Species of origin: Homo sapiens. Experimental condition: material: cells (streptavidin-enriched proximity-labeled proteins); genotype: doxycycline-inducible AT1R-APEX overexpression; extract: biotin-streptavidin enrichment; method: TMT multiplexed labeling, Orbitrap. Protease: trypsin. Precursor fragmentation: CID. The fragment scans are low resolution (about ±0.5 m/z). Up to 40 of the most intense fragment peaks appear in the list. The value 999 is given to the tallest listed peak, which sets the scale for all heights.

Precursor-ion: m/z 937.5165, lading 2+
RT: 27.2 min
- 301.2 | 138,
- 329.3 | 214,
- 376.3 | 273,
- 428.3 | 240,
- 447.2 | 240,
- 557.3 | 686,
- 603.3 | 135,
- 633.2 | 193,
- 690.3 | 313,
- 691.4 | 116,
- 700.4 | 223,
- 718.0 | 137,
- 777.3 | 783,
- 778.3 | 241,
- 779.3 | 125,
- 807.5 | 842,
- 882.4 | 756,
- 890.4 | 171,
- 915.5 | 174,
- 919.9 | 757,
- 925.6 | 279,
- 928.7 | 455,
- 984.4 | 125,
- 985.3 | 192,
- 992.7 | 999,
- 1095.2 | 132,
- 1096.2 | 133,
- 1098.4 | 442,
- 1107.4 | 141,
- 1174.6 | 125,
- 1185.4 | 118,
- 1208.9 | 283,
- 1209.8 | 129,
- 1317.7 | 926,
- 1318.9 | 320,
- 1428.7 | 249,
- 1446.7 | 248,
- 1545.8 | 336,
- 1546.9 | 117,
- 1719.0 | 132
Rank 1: (tmt)-VVEPLDYENVIAQR
Confidence: 90%
Theoretical neutral mass: 1873.0148 Da; Error: +1.9 ppm; Explained intensity: 48%; Neutral mass: 1873.018 Da; Order not fixed by the main ion series: P4-D6, Y7-E8, N9-R14
Peak assignments: 700.4 y6, 992.7 y8, 1317.7 y11, 1446.7 y12, 1545.8 y13, 329.3 b1, 428.3 b2, 557.3 b3, 882.4 b6, 1174.6 b8, 1428.7 y12-H2O, 301.2 a1, 928.7 p-H2O++, 1318.9 y11 13C, 1546.9 y13 13C